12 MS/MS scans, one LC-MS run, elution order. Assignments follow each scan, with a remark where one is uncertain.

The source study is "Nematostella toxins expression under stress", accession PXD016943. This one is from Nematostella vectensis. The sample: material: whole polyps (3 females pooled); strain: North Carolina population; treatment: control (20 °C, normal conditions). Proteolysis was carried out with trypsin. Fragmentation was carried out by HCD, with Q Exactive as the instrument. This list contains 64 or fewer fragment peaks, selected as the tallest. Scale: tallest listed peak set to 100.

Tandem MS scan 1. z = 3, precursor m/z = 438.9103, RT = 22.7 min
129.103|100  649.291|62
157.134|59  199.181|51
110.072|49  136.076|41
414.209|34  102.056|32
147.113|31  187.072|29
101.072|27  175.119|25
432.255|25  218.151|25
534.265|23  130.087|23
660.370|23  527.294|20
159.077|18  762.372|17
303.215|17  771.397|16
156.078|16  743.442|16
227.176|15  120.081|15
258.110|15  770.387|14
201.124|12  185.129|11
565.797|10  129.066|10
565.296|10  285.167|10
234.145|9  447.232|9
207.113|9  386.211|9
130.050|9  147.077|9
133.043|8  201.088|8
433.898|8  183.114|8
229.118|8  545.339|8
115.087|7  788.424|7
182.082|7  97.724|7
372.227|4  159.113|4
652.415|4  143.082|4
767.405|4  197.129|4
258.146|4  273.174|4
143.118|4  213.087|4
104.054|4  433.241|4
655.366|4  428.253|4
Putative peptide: RQELQDIEKR
Est. probability: 0.99
Monoisotopic mass: 1313.7052 Da
Explained intensity: 25%
From protein: Eukaryotic translation initiation factor 3 subunit A (v1g190699, A7SK48)
Fragment ions: 175.119 y1, 303.215 y2, 432.255 y3, 545.339 y4, 273.174 y4++, 660.370 y5, 788.424 y6, 285.167 b2, 414.209 b3, 527.294 b4, 770.387 b6, 771.397 y6-NH3, 386.211 a3, 433.241 precursor-NH3+++, 101.072 Q immonium, 102.056 E immonium

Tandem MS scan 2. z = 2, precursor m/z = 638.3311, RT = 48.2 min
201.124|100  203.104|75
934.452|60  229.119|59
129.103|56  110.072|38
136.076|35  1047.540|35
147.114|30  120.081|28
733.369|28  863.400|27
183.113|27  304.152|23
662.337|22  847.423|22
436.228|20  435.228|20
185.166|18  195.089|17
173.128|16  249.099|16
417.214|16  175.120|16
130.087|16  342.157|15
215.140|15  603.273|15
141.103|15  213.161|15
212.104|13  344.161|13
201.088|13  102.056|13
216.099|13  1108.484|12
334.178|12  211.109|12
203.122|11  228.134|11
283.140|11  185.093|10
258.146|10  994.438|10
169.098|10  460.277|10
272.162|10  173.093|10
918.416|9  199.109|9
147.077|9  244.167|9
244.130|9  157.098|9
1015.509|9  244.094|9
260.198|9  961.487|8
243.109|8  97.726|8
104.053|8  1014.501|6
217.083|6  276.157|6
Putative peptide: EVISNASDALEK
Est. probability: 0.99
Monoisotopic mass: 1274.6354 Da
Explained intensity: 39%
From protein: Heat shock protein 75 kDa, mitochondrial (NEMVEDRAFT_v1g162107, A7RS03)
Fragment ions: 147.114 y1, 276.157 y2, 460.277 y4, 662.337 y6, 733.369 y7, 847.423 y8, 934.452 y9, 1047.540 y10, 229.119 b2, 129.103 y1-H2O, 130.087 y1-NH3, 258.146 y2-H2O, 211.109 b2-H2O, 102.056 a1, 201.124 a2

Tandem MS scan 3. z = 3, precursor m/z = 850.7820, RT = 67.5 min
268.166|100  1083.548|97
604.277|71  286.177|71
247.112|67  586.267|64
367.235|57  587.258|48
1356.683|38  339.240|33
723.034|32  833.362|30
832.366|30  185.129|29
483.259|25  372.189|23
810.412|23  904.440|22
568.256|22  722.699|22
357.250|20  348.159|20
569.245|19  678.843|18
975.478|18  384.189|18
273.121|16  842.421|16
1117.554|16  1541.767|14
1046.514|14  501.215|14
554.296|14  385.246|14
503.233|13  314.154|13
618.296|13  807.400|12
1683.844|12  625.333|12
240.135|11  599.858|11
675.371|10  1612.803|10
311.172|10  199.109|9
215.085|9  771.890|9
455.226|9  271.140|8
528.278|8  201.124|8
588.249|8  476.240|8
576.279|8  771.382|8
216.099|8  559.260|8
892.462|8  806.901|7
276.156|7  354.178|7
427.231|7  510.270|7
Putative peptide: LATVPTGGAVAAGGAPAAAAAGGDAKAEEK
Est. probability: 0.90
Monoisotopic mass: 2549.3085 Da
Explained intensity: 53%
From protein: Large ribosomal subunit protein P2 (NEMVEDRAFT_v1g160310, A7RLY2)
Fragment ions: 276.156 y2, 476.240 y4, 675.371 y6, 904.440 y9, 975.478 y10, 1046.514 y11, 1117.554 y12, 1356.683 y15, 678.843 y15++, 1541.767 y18, 771.382 y18++, 1612.803 y19, 806.901 y19++, 1683.844 y20, 842.421 y20++, 1083.548 y26++, 185.129 b2, 286.177 b3, 385.246 b4, 268.166 b3-H2O, 367.235 b4-H2O, 357.250 a4, 199.109 int(PT), 201.124 int(TV), 216.099 int(TGG), 240.135 int(APA), 271.140 int(AAAG), 311.172 int(APAA), 372.189 int(GDAK), 384.189 int(PTGGA), 483.259 int(PTGGAV), 771.890 y18++ 13C, 807.400 y19++ 13C

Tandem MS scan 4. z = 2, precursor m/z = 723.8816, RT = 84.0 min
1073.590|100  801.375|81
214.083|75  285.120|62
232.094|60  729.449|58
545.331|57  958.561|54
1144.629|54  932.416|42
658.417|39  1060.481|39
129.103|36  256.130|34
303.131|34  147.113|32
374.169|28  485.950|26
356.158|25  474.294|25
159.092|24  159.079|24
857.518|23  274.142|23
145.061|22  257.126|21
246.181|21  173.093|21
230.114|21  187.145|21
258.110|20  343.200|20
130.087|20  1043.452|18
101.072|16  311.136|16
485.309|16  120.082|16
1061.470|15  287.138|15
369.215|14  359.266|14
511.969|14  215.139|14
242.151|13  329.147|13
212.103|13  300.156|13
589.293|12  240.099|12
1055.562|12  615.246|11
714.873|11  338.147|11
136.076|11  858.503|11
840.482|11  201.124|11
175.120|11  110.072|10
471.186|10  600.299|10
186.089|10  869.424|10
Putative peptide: SGSAADTQAIADIVK
Est. probability: 0.99
Monoisotopic mass: 1445.7362 Da
Explained intensity: 61%
From protein: Proteasome subunit beta (NEMVEDRAFT_v1g101124, A7S1L2)
Fragment ions: 147.113 y1, 246.181 y2, 359.266 y3, 474.294 y4, 545.331 y5, 658.417 y6, 729.449 y7, 857.518 y8, 958.561 y9, 1073.590 y10, 1144.629 y11, 145.061 b2, 232.094 b3, 303.131 b4, 374.169 b5, 129.103 y1-H2O, 130.087 y1-NH3, 840.482 y8-NH3, 214.083 b3-H2O, 285.120 b4-H2O, 356.158 b5-H2O, 471.186 b6-H2O, 714.873 precursor-H2O++, 159.079 int(SA), 212.103 int(TQ-H2O), 230.114 int(TQ), 258.110 int(AAD), 287.138 int(GSAA), 300.156 int(IAD), 101.072 Q immonium

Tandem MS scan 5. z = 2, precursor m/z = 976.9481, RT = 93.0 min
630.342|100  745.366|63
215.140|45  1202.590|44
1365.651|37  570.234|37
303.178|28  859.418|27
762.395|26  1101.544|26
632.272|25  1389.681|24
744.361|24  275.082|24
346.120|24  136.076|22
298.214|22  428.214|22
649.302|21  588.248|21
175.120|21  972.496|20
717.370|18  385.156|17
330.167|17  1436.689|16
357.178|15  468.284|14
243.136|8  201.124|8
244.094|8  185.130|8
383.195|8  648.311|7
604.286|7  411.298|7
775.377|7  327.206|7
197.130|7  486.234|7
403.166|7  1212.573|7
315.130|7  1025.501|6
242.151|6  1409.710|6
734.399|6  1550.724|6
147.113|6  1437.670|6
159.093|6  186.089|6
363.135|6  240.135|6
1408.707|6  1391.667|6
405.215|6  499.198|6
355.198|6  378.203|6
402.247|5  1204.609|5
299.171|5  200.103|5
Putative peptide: EIC(cam)NAYTELNDPMVQR
Est. probability: 0.99
Monoisotopic mass: 1951.8768 Da
Explained intensity: 61%
From protein: Lysine--tRNA ligase (NEMVEDRAFT_v1g228574, A7RR97)
Fragment ions: 175.120 y1, 303.178 y2, 402.247 y3, 630.342 y5, 745.366 y6, 859.418 y7, 972.496 y8, 1101.544 y9, 1202.590 y10, 1365.651 y11, 1436.689 y12, 1550.724 y13, 243.136 b2, 403.166 b3, 588.248 b5, 385.156 b3-H2O, 499.198 b4-H2O, 570.234 b5-H2O, 215.140 a2, 186.089 int(NA), 275.082 int(C(cam)N), 346.120 int(C(cam)NA), 357.178 int(ELN), 136.076 Y immonium

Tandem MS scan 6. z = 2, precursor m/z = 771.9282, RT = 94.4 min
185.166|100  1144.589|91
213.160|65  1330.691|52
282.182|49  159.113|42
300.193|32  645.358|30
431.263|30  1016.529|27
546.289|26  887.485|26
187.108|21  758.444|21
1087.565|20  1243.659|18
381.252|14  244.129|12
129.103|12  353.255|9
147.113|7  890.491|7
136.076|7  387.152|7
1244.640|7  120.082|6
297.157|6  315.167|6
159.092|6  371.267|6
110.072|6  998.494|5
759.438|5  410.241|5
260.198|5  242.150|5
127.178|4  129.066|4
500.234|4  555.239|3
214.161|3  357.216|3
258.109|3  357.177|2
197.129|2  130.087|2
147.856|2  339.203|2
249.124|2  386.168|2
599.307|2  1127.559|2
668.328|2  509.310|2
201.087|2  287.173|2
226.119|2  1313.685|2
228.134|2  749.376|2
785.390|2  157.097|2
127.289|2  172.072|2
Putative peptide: LVSVGAEEIVDGNLK
Est. probability: 0.99
Monoisotopic mass: 1541.8301 Da
Explained intensity: 86%
From protein: Alpha actinin (NEMVEDRAFT_v1g206855, A7S4X0)
Fragment ions: 147.113 y1, 260.198 y2, 431.263 y4, 546.289 y5, 645.358 y6, 758.444 y7, 887.485 y8, 1016.529 y9, 1087.565 y10, 1144.589 y11, 1243.659 y12, 1330.691 y13, 213.160 b2, 300.193 b3, 129.103 y1-H2O, 130.087 y1-NH3, 357.216 y3-NH3, 1127.559 y11-NH3, 282.182 b3-H2O, 381.252 b4-H2O, 509.310 b6-H2O, 185.166 a2, 129.066 int(GA), 157.097 int(VG), 159.113 int(VS-CO), 172.072 int(GN), 187.108 int(VS), 201.087 int(AE), 226.119 int(SVG-H2O), 228.134 int(NL), 244.129 int(SVG), 258.109 int(GAE), 315.167 int(SVGA), 357.177 int(VGAE), 386.168 int(VDGN), 387.152 int(GAEE)

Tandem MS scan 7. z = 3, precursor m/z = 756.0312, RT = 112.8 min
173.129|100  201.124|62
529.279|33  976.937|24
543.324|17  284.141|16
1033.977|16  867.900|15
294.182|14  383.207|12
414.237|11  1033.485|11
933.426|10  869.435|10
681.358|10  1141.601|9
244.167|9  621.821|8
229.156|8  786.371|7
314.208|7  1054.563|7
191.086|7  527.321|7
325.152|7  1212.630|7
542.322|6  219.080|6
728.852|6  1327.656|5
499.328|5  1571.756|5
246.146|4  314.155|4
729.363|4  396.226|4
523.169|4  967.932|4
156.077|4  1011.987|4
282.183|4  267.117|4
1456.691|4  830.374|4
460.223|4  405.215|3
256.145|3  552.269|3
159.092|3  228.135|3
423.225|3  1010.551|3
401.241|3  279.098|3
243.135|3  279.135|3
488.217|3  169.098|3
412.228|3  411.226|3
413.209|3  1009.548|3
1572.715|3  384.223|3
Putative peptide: SIISMYDEDASGKLGFEEFK
Est. probability: 0.99
Monoisotopic mass: 2265.0511 Da
Explained intensity: 60%
From protein: Uncharacterized protein (NEMVEDRAFT_v1g243450, A7S7W7)
Fragment ions: 294.182 y2, 423.225 y3, 552.269 y4, 869.435 y7, 1054.563 y9, 1141.601 y10, 1212.630 y11, 1327.656 y12, 1456.691 y13, 728.852 y13++, 786.371 y14++, 867.900 y15++, 933.426 y16++, 976.937 y17++, 1033.485 y18++, 201.124 b2, 314.208 b3, 401.241 b4, 405.215 y3-H2O, 967.932 y17-H2O++, 173.129 a2, 191.086 int(SM-CO), 219.080 int(SM), 279.098 int(YD), 523.169 int(YDED), 1033.977 y18++ 13C

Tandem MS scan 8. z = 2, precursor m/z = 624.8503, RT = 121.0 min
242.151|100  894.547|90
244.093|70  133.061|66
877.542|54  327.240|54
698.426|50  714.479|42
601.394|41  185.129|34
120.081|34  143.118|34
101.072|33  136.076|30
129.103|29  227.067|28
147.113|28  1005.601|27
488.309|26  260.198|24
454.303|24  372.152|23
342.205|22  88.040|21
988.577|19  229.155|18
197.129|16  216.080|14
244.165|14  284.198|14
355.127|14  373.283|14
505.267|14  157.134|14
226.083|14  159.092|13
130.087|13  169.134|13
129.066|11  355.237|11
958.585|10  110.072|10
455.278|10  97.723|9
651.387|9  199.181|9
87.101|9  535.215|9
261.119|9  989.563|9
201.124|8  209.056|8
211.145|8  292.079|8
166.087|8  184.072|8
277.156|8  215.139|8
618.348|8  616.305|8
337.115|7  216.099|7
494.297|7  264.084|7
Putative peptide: DQQYILDILK
Est. probability: 0.99
Monoisotopic mass: 1247.6762 Da
Explained intensity: 43%
From protein: E1 ubiquitin-activating enzyme (NEMVEDRAFT_v1g129964, A7SSG6)
Fragment ions: 147.113 y1, 260.198 y2, 373.283 y3, 488.309 y4, 601.394 y5, 714.479 y6, 877.542 y7, 1005.601 y8, 244.093 b2, 372.152 b3, 535.215 b4, 129.103 y1-H2O, 130.087 y1-NH3, 988.577 y8-NH3, 494.297 y8-H2O++, 226.083 b2-H2O, 227.067 b2-NH3, 355.127 b3-NH3, 88.040 a1, 216.099 a2, 342.205 int(ILD), 505.267 int(YILD), 101.072 Q immonium, 136.076 Y immonium

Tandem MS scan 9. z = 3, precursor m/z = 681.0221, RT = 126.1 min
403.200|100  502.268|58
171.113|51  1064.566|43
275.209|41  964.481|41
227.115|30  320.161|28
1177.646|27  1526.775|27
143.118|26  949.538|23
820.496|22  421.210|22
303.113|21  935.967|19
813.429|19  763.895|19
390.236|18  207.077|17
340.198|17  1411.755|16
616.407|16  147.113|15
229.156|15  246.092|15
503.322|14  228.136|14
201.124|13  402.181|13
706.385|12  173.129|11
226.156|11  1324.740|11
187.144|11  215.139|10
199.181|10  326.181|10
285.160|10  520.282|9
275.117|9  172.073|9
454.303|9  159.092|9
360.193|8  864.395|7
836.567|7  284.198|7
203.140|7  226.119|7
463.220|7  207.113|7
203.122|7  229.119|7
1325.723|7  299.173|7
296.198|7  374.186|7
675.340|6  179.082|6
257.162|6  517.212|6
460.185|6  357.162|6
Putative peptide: LGGGMVDSFLDEGFLLDKK
Est. probability: 0.99
Monoisotopic mass: 2040.0238 Da
Explained intensity: 52%
Fragment ions: 147.113 y1, 275.209 y2, 390.236 y3, 503.322 y4, 616.407 y5, 820.496 y7, 949.538 y8, 1064.566 y9, 1177.646 y10, 1411.755 y12, 706.385 y12++, 1526.775 y13, 763.895 y13++, 813.429 y14++, 935.967 y17++, 964.481 y18++, 171.113 b2, 228.136 b3, 285.160 b4, 864.395 b9, 143.118 a2, 257.162 a4, 675.340 precursor-NH3+++, 172.073 int(GGG), 201.124 int(LD-CO), 229.119 int(LD), 246.092 int(GGM), 303.113 int(GGGM), 463.220 int(DSFL)

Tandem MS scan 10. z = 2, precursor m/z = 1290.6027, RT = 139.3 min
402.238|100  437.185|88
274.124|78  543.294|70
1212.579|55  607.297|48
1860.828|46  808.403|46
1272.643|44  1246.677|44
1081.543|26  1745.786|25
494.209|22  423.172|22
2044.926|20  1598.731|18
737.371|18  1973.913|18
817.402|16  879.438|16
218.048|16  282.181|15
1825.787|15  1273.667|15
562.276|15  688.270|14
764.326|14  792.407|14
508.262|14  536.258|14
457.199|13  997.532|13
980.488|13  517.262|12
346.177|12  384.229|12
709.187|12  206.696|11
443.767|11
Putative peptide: LC(cam)YVALDFEQEMTTAASSSSLEK
Est. probability: 0.99
Monoisotopic mass: 2579.1771 Da
Explained intensity: 57%
From protein: Uncharacterized protein (NEMVEDRAFT_v1g188243, A7SCN8)
Fragment ions: 737.371 y7, 808.403 y8, 879.438 y9, 980.488 y10, 1081.543 y11, 1212.579 y12, 1598.731 y15, 1745.786 y16, 1860.828 y17, 1973.913 y18, 2044.926 y19, 274.124 b2, 437.185 b3, 536.258 b4, 607.297 b5, 817.402 b7-H2O, 1825.787 b16-H2O, 508.262 a4, 423.172 int(C(cam)YV), 494.209 int(C(cam)YVA)

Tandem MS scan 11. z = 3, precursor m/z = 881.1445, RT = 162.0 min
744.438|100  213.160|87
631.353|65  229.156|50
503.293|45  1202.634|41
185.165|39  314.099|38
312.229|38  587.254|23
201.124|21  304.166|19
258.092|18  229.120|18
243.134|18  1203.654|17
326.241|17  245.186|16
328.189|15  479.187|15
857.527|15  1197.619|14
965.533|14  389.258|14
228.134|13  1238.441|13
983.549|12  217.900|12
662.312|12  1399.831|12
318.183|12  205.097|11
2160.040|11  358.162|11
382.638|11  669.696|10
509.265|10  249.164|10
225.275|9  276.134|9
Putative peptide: VLVLDEATAAVDLETDELIQNTIR
Est. probability: 0.90
Monoisotopic mass: 2640.3858 Da
Explained intensity: 61%
Fragment ions: 389.258 y3, 503.293 y4, 631.353 y5, 744.438 y6, 857.527 y7, 1202.634 y10, 213.160 b2, 312.229 b3, 983.549 b10, 1197.619 b12, 965.533 b10-H2O, 185.165 a2, 201.124 int(LD-CO), 229.120 int(LD), 243.134 int(LE), 328.189 int(VLD), 358.162 int(LDE)

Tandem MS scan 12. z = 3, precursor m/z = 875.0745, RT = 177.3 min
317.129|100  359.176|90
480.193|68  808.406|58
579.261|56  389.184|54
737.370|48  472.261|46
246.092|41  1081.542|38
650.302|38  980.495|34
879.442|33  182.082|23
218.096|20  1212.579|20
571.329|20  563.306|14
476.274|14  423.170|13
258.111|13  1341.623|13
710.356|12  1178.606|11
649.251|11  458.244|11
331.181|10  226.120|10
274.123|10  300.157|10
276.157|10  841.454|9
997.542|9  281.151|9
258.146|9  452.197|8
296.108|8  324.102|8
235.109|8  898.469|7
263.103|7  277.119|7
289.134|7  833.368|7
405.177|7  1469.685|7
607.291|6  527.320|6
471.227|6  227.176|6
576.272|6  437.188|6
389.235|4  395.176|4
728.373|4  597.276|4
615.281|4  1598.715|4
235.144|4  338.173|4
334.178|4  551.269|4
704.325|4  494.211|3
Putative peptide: LC(cam)YVALDFEQEM(ox)QTAASSSSIEK
Est. probability: 0.50
Next best: LC(cam)YVALDFEQEM(ox)QTAASSSSLEK (prob. 0.50)
Fragment ions (best match): 276.157 y2, 389.235 y3, 476.274 y4, 563.306 y5, 737.370 y7, 808.406 y8, 879.442 y9, 980.495 y10, 274.123 b2, 437.188 b3, 607.291 b5, 258.146 y2-H2O, 300.157 int(ALD), 334.178 int(YVA), 405.177 int(FEQ), 423.170 int(C(cam)YV), 494.211 int(C(cam)YVA)